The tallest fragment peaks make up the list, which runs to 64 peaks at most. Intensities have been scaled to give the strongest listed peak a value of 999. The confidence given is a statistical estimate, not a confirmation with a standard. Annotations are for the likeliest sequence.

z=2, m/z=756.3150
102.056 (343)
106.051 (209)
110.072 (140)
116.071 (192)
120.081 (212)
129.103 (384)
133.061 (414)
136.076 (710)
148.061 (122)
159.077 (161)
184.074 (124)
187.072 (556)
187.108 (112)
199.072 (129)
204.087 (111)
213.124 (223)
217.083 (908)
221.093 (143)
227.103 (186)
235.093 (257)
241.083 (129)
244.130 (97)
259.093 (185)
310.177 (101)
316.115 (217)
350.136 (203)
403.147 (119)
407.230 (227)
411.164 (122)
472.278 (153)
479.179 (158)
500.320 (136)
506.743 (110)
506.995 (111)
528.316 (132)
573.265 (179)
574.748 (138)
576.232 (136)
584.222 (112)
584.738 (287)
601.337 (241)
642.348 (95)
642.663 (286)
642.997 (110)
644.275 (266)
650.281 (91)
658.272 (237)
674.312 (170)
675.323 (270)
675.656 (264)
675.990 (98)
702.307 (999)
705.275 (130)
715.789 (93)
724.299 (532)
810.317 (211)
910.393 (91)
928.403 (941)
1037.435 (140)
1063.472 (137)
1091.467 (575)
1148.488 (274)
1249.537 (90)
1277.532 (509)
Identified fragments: 106.051 (y1 +S), 235.093 (y2 +E), 584.222 (y5 +YGE), 810.317 (y7 +PE), 573.265 (b5), 702.307 (b6 +E), 928.403 (b8 +PE), 1091.467 (b9 +Y), 1148.488 (b10 +G), 574.748 (b10++), 1277.532 (b11 +E), 217.083 (y2-H2O), 403.147 (y4-H2O), 910.393 (b8-H2O), 674.312 (a6), 1063.472 (a9), 1249.537 (a11), 159.077 (internal AS), 187.072 (internal GE), 221.093 (internal YG), 227.103 (internal EP), 241.083 (internal EE-H2O), 259.093 (internal EE), 316.115 (internal GEE), 350.136 (internal EYG), 479.179 (internal EYGE), 576.232 (internal PEYGE), 705.275 (internal PEYGEE), 102.056 (E immonium), 136.076 (Y immonium)
Call: RASEEEPEYGEES
ID confidence: confident, 99%
Formula: C61H90N16O29
Theoretical neutral mass: 1510.6060 Da
Error: +6.3 ppm
Share of listed intensity explained: 59%
Cleavages seen: 7 of 12
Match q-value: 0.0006
Protein: Secretogranin-1 (Chgb, P16014)
Location: 340-352
Observed mass: 1510.615 Da
Residues whose order the peaks leave open: R1-E5, P7-E8

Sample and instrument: Species: Mus musculus. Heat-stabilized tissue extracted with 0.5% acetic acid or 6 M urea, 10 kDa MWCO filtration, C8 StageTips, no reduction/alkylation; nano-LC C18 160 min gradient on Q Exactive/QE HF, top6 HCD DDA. Sample details: material: brain; strain: C57BL/KS; genotype: Lepr db/+; health: lean control; time: age 15 weeks. These peptides were analyzed without prior protease digestion. Fragmented using HCD.